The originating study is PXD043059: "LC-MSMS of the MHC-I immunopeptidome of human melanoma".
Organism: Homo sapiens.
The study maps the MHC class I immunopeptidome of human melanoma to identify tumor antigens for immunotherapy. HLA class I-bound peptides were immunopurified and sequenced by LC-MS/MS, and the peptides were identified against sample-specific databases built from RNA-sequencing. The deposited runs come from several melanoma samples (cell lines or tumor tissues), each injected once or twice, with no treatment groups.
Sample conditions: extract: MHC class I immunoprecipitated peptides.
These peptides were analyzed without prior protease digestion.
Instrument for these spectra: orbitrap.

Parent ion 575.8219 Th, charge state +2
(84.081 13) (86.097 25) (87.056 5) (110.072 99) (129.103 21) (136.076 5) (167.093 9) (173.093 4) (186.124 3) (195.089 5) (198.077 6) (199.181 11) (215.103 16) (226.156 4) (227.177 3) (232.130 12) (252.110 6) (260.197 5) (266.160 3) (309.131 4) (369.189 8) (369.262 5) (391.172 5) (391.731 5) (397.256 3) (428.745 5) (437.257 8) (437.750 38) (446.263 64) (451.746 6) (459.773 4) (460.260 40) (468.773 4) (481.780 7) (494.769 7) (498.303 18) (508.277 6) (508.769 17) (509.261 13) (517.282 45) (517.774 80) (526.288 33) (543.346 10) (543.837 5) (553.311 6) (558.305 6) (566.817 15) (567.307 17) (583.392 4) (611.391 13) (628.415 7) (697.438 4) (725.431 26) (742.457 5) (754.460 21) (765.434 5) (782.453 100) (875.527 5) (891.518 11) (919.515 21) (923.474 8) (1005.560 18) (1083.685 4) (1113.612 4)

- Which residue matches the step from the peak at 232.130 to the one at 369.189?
  The gap amounts to 137.059; the matching residue is histidine (H) at residue mass 137.059.

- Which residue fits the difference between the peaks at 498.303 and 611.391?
  The gap amounts to 113.088; the matching residue is leucine or isoleucine (L/I) at residue mass 113.084.

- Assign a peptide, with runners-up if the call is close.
  #1 RLVEINGHNV	very strong

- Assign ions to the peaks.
  * 232.130 = y2
* 369.189 = y3
* 369.262 = b3
* 498.303 = b4
* 611.391 = b5
* 725.431 = b6
* 782.453 = b7
* 391.731 = b7++
* 919.515 = b8
* 460.260 = b8++
* 517.282 = b9++
* 215.103 = y2-NH3
* 765.434 = b7-NH3
* 451.746 = b8-NH3++
* 508.277 = b9-H2O++
* 508.769 = b9-NH3++
* 583.392 = a5
* 697.438 = a6
* 754.460 = a7
* 891.518 = a8
* 566.817 = parent-H2O++
* 567.307 = parent-NH3++
* 167.093 = int. GH-CO
* 195.089 = int. GH
* 252.110 = int. HN
* 309.131 = int. NGH
* 86.097 = immonium L/I
* 87.056 = immonium N
* 110.072 = immonium H

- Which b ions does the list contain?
  b3, b4, b5, b6, b7, b8 and b9.

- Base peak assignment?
  Peak at m/z 782.453, assigned b7: the first 7 residues (RLVEING), charge 1+.

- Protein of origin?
  Unconventional myosin-XVIIIa (MYO18A, Q92614), residues 275 to 284.

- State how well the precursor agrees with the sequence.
  Theoretical m/z = 575.8200, thus error = +3.3 ppm.